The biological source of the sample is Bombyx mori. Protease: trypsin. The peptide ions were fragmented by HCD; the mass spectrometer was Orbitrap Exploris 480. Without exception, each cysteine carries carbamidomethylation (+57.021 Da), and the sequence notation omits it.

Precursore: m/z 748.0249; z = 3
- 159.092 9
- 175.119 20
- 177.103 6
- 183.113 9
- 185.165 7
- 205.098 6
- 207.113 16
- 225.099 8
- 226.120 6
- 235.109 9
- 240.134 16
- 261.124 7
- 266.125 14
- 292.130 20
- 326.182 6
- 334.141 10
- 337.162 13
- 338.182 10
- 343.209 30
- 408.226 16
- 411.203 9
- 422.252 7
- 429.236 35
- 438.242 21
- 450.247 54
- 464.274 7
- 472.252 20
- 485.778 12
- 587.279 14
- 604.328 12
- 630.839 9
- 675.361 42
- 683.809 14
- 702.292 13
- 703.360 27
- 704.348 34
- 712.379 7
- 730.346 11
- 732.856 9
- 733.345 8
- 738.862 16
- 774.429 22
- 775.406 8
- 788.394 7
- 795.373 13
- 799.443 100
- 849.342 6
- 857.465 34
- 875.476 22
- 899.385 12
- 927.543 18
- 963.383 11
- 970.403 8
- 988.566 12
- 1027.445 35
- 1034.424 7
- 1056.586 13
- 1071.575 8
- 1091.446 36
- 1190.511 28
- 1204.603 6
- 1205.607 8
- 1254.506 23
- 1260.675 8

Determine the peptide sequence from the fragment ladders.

Precursor m/z 748.0249, charge 3+, neutral mass 2241.053 Da.

y series, read from the C-terminus, starting from water plus a proton (19.018):
y1 175.119: +156.101 = R
y3 343.209: +168.090 = a gap consistent with A + P
y4 472.252: +129.043 = E
y5 587.279: +115.027 = D
y7 849.342: +262.063 = a gap consistent with D + M(+15.99), or M + M
y8 963.383: +114.041 = N
y9 1034.424: +71.041 = A
y10 1091.446: +57.022 = G
y11 1254.506: +163.060 = Y
Remainder from the last y ion to MH+: 987.55 = a gap, left open

Starting from a proton (1.007), the b series reads from the N-terminus:
b2 266.125: +265.118 = a gap consistent with H + Q
b3 337.162: +71.037 = A
b4 450.247: +113.085 = L/I
b6 604.328: +154.081 = a gap consistent with G + P
b7 675.361: +71.033 = A
b8 774.429: +99.068 = V
b9 875.476: +101.047 = T
b10 988.566: +113.090 = L/I

Combined: [265.118]AL[154.081]AVTLYGAN[262.063]DE[168.090]R. These steps give only the mass of each gap. Read L as L or I.

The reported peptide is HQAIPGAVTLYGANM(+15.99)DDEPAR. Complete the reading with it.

- HQ: calculated 265.117, observed 265.118
- PG: calculated 154.074, observed 154.081
- M(+15.99)D: calculated 262.062, observed 262.063
- PA: calculated 168.090, observed 168.090
Whole peptide: calculated 2241.048 Da, measured 2241.053.

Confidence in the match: 99%
Marked peaks:
175.119  y1
226.120  int(PGA)
266.125  b2
292.130  int(YGA)
326.182  y3-NH3
337.162  b3
338.182  b7++
343.209  y3
422.252  a4
429.236  b9-H2O++
438.242  b9++
450.247  b4
472.252  y4
485.778  b10-H2O++
587.279  y5
604.328  b6
675.361  b7
774.429  b8
849.342  y7
857.465  b9-H2O
875.476  b9
899.385  y8-CH4SO
963.383  y8
988.566  b10
1027.445  y10-CH4SO
1034.424  y9
1091.446  y10
1190.511  y11-CH4SO
1254.506  y11